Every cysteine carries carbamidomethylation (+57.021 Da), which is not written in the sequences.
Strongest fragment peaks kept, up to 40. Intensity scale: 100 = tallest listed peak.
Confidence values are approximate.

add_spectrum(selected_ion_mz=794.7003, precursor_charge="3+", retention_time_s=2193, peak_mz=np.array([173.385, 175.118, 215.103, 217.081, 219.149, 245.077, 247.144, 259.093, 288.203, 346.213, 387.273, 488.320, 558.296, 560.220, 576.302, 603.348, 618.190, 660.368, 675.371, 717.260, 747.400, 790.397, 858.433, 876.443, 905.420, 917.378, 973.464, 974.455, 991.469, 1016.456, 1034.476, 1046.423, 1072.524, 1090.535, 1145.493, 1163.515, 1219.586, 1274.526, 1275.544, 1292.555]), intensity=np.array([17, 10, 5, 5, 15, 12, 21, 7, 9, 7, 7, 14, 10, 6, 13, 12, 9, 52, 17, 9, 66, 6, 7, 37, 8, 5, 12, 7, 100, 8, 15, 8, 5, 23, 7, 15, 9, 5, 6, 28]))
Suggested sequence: FVVTEVDDEEEVDESGDTVIR - 99%
Modifications: none
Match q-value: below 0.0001
Protein match: DUF4193 family protein (FEAC_02500, A0A0D8FX87)
Species: Ferrimicrobium acidiphilum
Observed mass: 2381.079 Da
Order taken from the database: F1-V2, T4-E5
What each peak is:
mz,ion
175.118,y1
288.203,y2
387.273,y3
488.320,y4
603.348,y5
660.368,y6
747.400,y7
876.443,y8
991.469,y9
1090.535,y10
1219.586,y11
247.144,b2
346.213,b3
576.302,b5
675.371,b6
790.397,b7
905.420,b8
1034.476,b9
1163.515,b10
1292.555,b11
858.433,y8-H2O
973.464,y9-H2O
1072.524,y10-H2O
558.296,b5-H2O
1016.456,b9-H2O
1145.493,b10-H2O
219.149,a2
215.103,internal VD
217.081,internal ES
245.077,internal DE
259.093,internal EE

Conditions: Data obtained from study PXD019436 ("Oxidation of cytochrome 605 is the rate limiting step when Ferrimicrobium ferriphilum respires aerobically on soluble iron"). organism=Ferrimicrobium acidiphilum DSM 19497. Recorded for this sample: strain: DSM 19497; material: cells. The peptides result from digestion with trypsin. Instrument used: Orbitrap Fusion. Fragmentation used: HCD.